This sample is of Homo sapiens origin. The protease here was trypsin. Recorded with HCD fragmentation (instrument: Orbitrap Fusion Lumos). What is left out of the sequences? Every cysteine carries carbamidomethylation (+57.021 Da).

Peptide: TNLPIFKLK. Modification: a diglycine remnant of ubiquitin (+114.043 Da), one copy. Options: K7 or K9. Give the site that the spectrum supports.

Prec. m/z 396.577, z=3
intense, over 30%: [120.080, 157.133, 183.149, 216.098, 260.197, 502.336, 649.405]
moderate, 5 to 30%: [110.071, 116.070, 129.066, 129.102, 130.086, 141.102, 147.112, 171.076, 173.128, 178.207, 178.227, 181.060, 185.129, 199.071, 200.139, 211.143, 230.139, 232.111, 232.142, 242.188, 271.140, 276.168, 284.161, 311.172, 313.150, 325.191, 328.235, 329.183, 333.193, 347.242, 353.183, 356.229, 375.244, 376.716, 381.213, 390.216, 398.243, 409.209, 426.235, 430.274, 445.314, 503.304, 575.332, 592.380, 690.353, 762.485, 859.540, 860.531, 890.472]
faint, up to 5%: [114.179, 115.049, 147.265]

Modified at K7: TNLPIFK[GG]LK. K7 accounts for y1 at 147.112 and y2 at 260.197, which K9 cannot do.

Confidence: 99%
Fragment matches:
m/z 147.112: y1
m/z 260.197: y2
m/z 502.336: y3
m/z 649.405: y4
m/z 762.485: y5
m/z 859.540: y6
m/z 430.274: y6++
m/z 216.098: b2
m/z 329.183: b3
m/z 426.235: b4
m/z 129.102: y1-H2O
m/z 130.086: y1-NH3
m/z 242.188: y2-H2O
m/z 199.071: b2-NH3
m/z 311.172: b3-H2O
m/z 409.209: b4-NH3
m/z 398.243: a4
m/z 183.149: internal LP-CO
m/z 211.143: internal LP
m/z 328.235: internal K[GG]L-CO
m/z 356.229: internal K[GG]L
m/z 390.216: internal FK[GG]
m/z 120.080: immonium F